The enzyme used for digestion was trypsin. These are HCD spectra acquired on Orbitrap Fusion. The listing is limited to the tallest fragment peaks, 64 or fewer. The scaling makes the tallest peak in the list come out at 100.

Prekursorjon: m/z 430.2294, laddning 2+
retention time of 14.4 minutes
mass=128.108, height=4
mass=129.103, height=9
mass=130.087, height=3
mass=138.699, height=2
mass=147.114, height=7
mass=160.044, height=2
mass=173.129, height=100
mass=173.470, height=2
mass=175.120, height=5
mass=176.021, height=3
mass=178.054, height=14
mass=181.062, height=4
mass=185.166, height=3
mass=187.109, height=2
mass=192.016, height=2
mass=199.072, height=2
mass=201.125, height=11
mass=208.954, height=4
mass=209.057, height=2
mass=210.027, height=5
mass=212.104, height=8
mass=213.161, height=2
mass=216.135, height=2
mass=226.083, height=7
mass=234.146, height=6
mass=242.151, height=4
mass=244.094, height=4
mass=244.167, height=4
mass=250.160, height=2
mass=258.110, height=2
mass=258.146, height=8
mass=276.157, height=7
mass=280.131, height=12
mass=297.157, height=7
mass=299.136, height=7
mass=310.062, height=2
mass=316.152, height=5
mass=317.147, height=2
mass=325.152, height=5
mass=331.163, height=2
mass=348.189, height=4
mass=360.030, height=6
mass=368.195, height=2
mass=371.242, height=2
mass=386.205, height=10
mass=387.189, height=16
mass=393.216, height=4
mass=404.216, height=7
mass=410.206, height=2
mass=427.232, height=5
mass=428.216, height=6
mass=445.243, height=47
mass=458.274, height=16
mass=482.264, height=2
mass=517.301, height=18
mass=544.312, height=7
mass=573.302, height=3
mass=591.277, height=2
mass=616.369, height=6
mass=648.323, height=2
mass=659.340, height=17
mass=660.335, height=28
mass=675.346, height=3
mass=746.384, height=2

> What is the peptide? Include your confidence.
SIDVPNSK
Probability: 99%

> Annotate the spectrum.
y1-H2O (129.103) | y1-NH3 (130.087) | y1 (147.114) | a2 (173.129) | b2 (201.125) | internal PN (212.104) | y2-H2O (216.135) | y2 (234.146) | internal PNS (299.136) | b3 (316.152) | y3-NH3 (331.163) | y3 (348.189) | y4-H2O (427.232) | y4-NH3 (428.216) | y4 (445.243) | y5 (544.312) | y6 (659.340)

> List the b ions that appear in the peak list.
b2 and b3.

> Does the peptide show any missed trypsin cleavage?
There are none.

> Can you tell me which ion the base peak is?
The ion observed at m/z 173.129 is a2. It represents the first 2 residues (SI), charge 1+, minus CO.

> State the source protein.
Exported protein (KsCSTR_07840, Q1PZG0, Kuenenia stuttgartiensis), residues 193 to 200.